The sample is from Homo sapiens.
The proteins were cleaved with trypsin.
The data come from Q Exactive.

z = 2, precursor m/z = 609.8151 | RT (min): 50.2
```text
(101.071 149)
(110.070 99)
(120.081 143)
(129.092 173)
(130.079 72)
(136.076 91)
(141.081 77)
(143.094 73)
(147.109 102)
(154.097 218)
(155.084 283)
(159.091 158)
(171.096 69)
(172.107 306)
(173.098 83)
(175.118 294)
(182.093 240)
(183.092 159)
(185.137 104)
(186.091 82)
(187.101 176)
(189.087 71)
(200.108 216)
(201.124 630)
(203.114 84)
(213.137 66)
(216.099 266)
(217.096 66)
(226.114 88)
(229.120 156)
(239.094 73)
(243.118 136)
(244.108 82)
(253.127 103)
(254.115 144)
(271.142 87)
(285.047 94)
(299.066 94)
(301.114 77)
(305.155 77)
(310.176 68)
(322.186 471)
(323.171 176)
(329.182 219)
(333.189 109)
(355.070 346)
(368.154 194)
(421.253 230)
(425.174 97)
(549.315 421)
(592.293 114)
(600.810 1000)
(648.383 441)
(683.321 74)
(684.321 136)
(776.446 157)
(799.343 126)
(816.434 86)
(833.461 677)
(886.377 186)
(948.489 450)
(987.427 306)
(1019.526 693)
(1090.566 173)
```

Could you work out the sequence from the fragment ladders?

The neutral mass of the precursor (m/z 609.8151, 2+) is 1217.616 Da.

Series: y; read from: C-terminus; start: water plus a proton (19.018):
y1 175.118: +156.100 = R
y2 322.186: +147.068 = F
y3 421.253: +99.067 = V
y4 549.315: +128.062 = Q
y5 648.383: +99.068 = V
y6 776.446: +128.063 = Q
y7 833.461: +57.015 = G
y8 948.489: +115.028 = D
y9 1019.526: +71.037 = A
y10 1090.566: +71.040 = A
Subtract the last y ion from the whole peptide (MH+): 128.06 = Q

It matches QAADGQVQVFR, which is 1217.615 Da by calculation.

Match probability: 0.99
Peak annotations: 101.071 -> a1, 120.081 -> F immonium, 172.107 -> a2, 175.118 -> y1, 182.093 -> b2-H2O, 253.127 -> b3-H2O, 254.115 -> b3-NH3, 271.142 -> b3, 301.114 -> int(DGQ), 322.186 -> y2, 368.154 -> b4-H2O, 421.253 -> y3, 425.174 -> b5-H2O, 549.315 -> y4, 600.810 -> p-H2O 2+, 648.383 -> y5, 776.446 -> y6, 816.434 -> y7-NH3, 833.461 -> y7, 948.489 -> y8, 1019.526 -> y9, 1090.566 -> y10